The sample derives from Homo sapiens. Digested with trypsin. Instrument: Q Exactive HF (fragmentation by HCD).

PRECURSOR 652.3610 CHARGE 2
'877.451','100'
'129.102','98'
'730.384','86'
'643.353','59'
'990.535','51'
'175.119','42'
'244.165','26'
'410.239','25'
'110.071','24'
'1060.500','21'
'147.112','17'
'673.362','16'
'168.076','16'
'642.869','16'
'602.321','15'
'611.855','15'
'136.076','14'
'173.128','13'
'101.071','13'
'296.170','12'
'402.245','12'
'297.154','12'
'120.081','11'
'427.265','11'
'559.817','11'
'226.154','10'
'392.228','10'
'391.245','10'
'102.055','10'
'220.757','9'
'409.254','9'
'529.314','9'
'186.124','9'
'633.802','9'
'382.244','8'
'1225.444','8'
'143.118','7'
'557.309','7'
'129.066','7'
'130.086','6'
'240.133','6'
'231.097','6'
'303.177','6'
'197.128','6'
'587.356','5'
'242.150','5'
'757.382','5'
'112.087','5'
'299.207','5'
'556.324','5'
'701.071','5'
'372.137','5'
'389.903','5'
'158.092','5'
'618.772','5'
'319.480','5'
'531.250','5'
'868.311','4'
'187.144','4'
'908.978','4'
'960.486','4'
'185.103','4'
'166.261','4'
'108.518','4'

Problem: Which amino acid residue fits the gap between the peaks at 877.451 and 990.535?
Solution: The difference is 113.084, which corresponds to leucine or isoleucine (L/I), residue mass 113.084.

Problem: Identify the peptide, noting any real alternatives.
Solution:
- QGKLFGAAEVQR (0.99)

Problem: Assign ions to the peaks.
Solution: y1 at 175.119, y2 at 303.177, y3 at 402.245, y5 at 602.321, y6 at 673.362, y7 at 730.384, y8 at 877.451, y9 at 990.535, y10++ at 559.817, b4 at 427.265, b2-H2O at 168.076, b3-H2O at 296.170, b3-NH3 at 297.154, b4-H2O at 409.254, b4-NH3 at 410.239, b5-H2O at 556.324, b5-NH3 at 557.309, a1 at 101.071, a2 at 158.092, p-H2O++ at 643.353, internal GA at 129.066, internal GK at 186.124, internal GKL at 299.207, Imm-E at 102.055, Imm-R-NH3 at 112.087, Imm-F at 120.081

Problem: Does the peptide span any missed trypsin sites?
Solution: 1 left uncut: after K3.

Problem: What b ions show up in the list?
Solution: b4.

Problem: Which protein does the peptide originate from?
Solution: Spectrin alpha chain, non-erythrocytic 1 (SPTAN1, Q13813), residues 248 to 259.

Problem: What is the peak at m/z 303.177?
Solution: That's y2 at m/z 303.177, in other words the last 2 residues (QR), charge 1+.